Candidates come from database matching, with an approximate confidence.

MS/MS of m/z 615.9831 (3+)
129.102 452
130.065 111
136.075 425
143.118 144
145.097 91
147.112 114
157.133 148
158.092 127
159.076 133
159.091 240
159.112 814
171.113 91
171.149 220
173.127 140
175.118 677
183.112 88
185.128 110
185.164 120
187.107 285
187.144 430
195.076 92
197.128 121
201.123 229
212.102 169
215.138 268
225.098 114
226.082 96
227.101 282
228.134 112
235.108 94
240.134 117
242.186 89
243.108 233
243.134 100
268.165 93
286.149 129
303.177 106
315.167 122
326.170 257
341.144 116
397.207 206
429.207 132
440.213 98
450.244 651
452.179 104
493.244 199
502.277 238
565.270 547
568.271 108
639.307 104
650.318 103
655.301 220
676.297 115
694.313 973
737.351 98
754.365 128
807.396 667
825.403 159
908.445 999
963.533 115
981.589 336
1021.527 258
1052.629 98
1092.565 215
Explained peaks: int VA-CO at 143.118; int AI-CO at 157.133; y1-NH3 at 158.092; a2 at 159.112; int VA at 171.113; y1 at 175.118; int AI at 185.128; b2 at 187.107; int IT-CO at 187.144; int IT-H2O at 197.128; int NP at 212.102; int IT at 215.138; int PE at 227.101; int VQ at 228.134; int QN at 243.108; int LE at 243.134; y2-NH3 at 286.149; y2 at 303.177; b3 at 315.167; int PEV at 326.170; int NPE at 341.144; int PEVA at 397.207; b4 at 429.207; int NPEV at 440.213; y3 at 450.244; y4 at 565.270; b6 at 655.301; y5-H2O at 676.297; y5 at 694.313; b7-NH3 at 737.351; b7 at 754.365; y6 at 807.396; b8 at 825.403; y7 at 908.445; y8 at 1021.527; y9 at 1092.565
Peptide: SVQNPEVAITLEDFQR
ID confidence: very high
Molecular formula: C80H128N22O28; Backbone bonds with an ion: 13 of 15; Source protein: dihydroxy-acid dehydratase (PHATRDRAFT_20547, B7G0B2); Protein positions: 277-292; Neutral mass: 1844.927 Da

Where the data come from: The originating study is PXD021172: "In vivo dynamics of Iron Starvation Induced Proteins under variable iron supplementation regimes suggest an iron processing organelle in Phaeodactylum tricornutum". The origin of the sample is Phaeodactylum tricornutum. Sample details: material: cells. Digestion of the proteins employed trypsin. The instrument was Q Exactive Plus.